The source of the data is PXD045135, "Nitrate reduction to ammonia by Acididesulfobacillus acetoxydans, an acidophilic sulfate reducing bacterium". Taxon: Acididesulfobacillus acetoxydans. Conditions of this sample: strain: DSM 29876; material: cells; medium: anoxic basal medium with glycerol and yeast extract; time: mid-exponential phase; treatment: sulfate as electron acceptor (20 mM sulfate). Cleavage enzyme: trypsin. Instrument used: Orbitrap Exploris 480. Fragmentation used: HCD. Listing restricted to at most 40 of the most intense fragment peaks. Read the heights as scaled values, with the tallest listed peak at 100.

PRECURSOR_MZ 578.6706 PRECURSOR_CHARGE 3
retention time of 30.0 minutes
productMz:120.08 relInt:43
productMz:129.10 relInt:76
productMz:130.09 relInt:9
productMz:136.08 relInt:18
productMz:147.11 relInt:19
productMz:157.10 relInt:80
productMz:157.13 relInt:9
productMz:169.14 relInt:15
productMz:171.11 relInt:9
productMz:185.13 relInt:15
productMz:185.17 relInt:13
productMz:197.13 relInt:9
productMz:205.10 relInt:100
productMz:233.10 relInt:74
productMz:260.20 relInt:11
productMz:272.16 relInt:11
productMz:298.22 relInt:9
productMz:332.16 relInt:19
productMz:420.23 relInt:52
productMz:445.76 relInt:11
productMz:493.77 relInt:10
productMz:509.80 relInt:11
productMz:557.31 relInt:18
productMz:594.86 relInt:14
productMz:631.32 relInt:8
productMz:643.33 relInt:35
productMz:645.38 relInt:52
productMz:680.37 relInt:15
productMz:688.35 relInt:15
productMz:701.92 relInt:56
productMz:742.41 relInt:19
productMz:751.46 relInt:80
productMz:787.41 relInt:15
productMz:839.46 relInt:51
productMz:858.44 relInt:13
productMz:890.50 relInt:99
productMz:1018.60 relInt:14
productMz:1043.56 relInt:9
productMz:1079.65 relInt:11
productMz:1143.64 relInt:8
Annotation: 147.11 y1 +K; 260.20 y2 +L; 680.37 y6; 890.50 y8 +PL; 445.76 y8^2; 1018.60 y9 +K; 509.80 y9^2; 594.86 y11^2 +GL; 645.38 y12^2 +T; 701.92 y13^2 +L; 751.46 y14^2 +V; 233.10 b2 +TM; 332.16 b3 +V; 129.10 y1-18; 130.09 y1-17; 205.10 a2; 272.16 int LTG; 136.08 imm. Y
Best match: TMVLTGLKPLGAEYLK (almost certain)
Modified residues: none | Molecular formula: C80H136N18O22S | Calculated monoisotopic mass: 1732.9797 Da | Mass error: +5.9 ppm | Intensity explained: 60% | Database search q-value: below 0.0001 | Source protein: Oligopeptidase F (DEACI_1797, A0A8S0WN92) | Position in protein: 324-339 | Species: Acididesulfobacillus acetoxydans | Observed mass: 1732.990 Da | Order not shown by the fragments: T1-M2, G6-L7, P9-L10, G11-Y14
Looks chimeric with: IGFPVGWQPR [z=2] - 171.11 b2; 643.33 y5; 742.41 y6; 839.46 y7; 1043.56 y9